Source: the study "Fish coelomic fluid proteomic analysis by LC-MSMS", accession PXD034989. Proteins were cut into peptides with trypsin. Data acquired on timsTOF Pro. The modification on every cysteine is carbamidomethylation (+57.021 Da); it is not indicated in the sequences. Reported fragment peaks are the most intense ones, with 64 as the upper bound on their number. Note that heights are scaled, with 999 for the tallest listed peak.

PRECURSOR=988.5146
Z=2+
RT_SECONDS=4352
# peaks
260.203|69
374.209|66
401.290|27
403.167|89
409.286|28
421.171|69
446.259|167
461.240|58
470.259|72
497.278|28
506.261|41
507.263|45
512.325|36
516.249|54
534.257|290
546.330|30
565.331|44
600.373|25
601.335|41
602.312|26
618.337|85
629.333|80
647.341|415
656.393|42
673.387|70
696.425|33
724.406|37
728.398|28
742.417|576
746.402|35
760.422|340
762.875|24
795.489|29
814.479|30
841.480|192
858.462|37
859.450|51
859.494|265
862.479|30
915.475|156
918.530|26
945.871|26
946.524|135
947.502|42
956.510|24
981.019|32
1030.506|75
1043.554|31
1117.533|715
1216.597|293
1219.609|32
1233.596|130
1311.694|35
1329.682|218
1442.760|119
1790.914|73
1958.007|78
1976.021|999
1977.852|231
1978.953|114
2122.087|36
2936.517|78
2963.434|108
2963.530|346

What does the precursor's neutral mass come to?
Subtract 1.00728 from the m/z and multiply the result by 2: 1975.015 Da.

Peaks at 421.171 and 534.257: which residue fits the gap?
The match is leucine or isoleucine (L/I): gap 113.086, residue mass 113.084.

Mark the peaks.
446.26 (y4); 915.48 (y9); 1030.51 (y10 +D); 1117.53 (y11 +S); 1216.60 (y12 +V); 1329.68 (y13 +L); 1442.76 (y14 +I); 421.17 (b4); 534.26 (b5 +I); 647.34 (b6 +I); 760.42 (b7 +L); 859.49 (b8 +V); 946.52 (b9 +S); 1233.60 (b12 +DGD); 403.17 (b4-H2O); 470.26 (b5-CH4SO); 516.25 (b5-H2O); 629.33 (b6-H2O); 696.43 (b7-CH4SO); 742.42 (b7-H2O); 795.49 (b8-CH4SO); 841.48 (b8-H2O); 506.26 (a5); 918.53 (a9); 956.51 (precursor-CH4SO++); 1976.02 (precursor); 374.21 (int(M(+15.99)II)); 461.24 (int(SM(+15.99)II))

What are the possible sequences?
{"SVSM(+15.99)IILVSDGDPTVGEIK": "high"}

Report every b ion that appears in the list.
b4, b5, b6, b7, b8, b9 and b12.